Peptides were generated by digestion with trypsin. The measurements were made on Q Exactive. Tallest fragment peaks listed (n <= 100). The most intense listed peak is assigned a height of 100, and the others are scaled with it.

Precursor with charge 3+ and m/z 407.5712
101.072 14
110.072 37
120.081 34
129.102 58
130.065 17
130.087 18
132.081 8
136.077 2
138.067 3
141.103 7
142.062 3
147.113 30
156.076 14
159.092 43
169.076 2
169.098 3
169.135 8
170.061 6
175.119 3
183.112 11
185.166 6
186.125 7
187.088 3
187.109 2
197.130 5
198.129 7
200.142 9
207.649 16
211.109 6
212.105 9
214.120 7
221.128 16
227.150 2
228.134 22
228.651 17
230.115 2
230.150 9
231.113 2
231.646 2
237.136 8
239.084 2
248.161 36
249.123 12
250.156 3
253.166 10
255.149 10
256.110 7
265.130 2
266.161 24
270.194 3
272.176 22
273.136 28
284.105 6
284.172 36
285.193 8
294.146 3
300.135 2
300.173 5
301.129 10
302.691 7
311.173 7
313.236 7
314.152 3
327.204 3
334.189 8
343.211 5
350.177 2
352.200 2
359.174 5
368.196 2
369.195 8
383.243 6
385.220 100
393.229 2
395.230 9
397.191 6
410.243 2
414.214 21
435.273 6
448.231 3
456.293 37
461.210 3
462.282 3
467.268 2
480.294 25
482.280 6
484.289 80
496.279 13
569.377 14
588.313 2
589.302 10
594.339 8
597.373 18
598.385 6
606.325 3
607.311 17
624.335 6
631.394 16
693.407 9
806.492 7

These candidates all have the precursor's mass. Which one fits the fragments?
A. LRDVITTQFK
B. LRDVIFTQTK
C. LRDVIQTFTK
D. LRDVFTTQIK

Select C (LRDVIQTFTK).

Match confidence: confident, 99%
Interpreted peaks:
101.072,immonium Q
120.081,immonium F
129.102,y1-18
130.087,y1-17
147.113,y1
230.150,y2-18
248.161,y2
253.166,b2-17
270.194,b2
368.196,b3-17
385.220,b3
395.230,y3
456.293,a4
484.289,b4
496.279,y4
569.377,a5
597.373,b5
606.325,y5-18
607.311,y5-17
624.335,y5